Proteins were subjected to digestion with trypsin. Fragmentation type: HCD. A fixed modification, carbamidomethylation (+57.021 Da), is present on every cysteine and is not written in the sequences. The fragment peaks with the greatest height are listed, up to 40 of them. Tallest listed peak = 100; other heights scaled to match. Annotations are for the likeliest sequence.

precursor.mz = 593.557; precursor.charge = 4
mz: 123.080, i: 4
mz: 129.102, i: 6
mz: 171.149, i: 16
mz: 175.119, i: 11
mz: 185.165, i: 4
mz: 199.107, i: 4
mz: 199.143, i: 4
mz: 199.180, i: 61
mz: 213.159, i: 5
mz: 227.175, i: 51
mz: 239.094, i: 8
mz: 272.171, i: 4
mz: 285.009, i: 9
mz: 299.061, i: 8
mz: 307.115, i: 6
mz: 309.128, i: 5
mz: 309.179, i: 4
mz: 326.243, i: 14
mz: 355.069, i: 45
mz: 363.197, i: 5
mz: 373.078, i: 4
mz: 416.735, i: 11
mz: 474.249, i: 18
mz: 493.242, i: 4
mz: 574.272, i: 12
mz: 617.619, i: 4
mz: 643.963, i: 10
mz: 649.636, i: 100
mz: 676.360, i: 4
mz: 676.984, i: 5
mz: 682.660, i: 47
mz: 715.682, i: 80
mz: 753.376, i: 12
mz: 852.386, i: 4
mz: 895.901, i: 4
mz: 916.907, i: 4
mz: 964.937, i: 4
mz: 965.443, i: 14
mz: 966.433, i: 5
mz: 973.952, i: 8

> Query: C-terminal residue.
It is arginine (R).

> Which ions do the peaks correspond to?
171.15 [int VV-CO], 175.12 [y1+], 185.17 [int LV-CO], 199.14 [int VV], 199.18 [a2+], 213.16 [int LV], 227.18 [b2+], 326.24 [b3+], 363.20 [y3+], 416.74 [y7++], 474.25 [y8++], 493.24 [y12+++], 574.27 [y14+++], 649.64 [y16+++], 676.36 [y6+], 682.66 [y17+++], 715.68 [y18+++], 753.38 [y19+++], 852.39 [y14-NH3++], 916.91 [y15-NH3++], 964.94 [y16-H2O++], 965.44 [y16-NH3++], 973.95 [y16++]

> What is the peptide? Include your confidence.
LLVVPENENRMEDRLAETSR
Reliability: 99%

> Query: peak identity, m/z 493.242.
Peak at m/z 493.242, assigned y12+++: the last 12 residues (NRMEDRLAETSR), charge 3+.

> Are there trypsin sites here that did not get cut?
Missed cleavages: 2; C-terminal to R10 and R14.